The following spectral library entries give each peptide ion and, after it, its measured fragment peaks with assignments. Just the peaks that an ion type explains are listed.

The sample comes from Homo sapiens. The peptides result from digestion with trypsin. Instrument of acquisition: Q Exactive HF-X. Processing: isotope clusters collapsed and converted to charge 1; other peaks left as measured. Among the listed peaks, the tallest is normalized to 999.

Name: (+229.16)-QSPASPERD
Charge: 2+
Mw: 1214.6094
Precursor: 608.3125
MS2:
112.087(12) <imm. R-NH3>
230.170(142) <cleaved tag>
273.120(23) <y2-NH3>
290.146(60) <y2>
330.233(38) <a1>
358.229(103) <b1>
417.267(19) <a2>
445.261(90) <b2>
499.215(53) <y4-NH3>
516.241(21) <y4>
586.247(11) <y5-NH3>
599.308(22) <parent-H2O++>
599.802(26) <parent-NH3++>
613.353(42) <b4>
672.389(15) <a5>
682.373(13) <b5-H2O>
700.384(106) <b5>
771.364(79) <y7>
858.395(69) <y8>
926.477(14) <b7>
1054.584(26) <a8>
1082.579(51) <b8>
1215.618(999) <parent>
$$$$
Probability correct: 0.99

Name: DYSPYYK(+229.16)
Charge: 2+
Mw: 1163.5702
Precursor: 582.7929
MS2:
136.076(344) <imm. Y>
157.097(121) <SP-CO internal>
167.081(20) <SP-H2O internal>
185.092(99) <SP internal>
230.170(142) <cleaved tag>
233.128(485) <PY-CO internal>
251.103(985) <a2>
261.087(18) <b2-H2O>
261.123(155) <PY internal>
279.097(197) <b2>
330.145(71) <YSP-H2O internal>
348.119(36) <b3-H2O>
348.155(27) <YSP internal>
366.130(30) <b3>
376.275(451) <y1>
539.340(999) <y2>
702.403(562) <y3>
799.456(381) <y4>
886.487(50) <y5>
$$$$
Probability correct: 0.98

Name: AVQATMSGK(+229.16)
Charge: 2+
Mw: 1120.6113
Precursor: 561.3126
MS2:
101.071(416) <imm. Q>
143.118(346) <a2>
171.113(211) <b2>
172.108(86) <QA-CO internal>
200.103(171) <QA internal>
228.135(60) <VQ internal>
230.170(999) <cleaved tag>
283.140(140) <QAT-H2O internal>
299.172(273) <b3>
301.151(78) <QAT internal>
370.209(56) <b4>
376.276(600) <y1>
433.298(441) <y2>
453.245(40) <b5-H2O>
467.255(80) <y7-H2O++>
502.319(41) <y3-H2O>
520.330(825) <y3>
651.370(471) <y4>
752.419(396) <y5>
823.456(248) <y6>
$$$$
Probability correct: 0.99

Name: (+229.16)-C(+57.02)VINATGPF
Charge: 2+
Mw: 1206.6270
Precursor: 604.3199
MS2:
120.081(132) <imm. F>
230.170(728) <cleaved tag>
263.139(999) <y2>
320.160(150) <y3>
390.200(422) <b1>
461.274(144) <a2>
489.269(549) <b2>
574.358(51) <a3>
602.353(350) <b3>
688.401(46) <a4>
716.396(524) <b4>
759.438(93) <a5>
787.432(238) <b5>
860.485(42) <a6>
888.480(97) <b6>
945.500(71) <b7>
$$$$
Probability correct: 0.99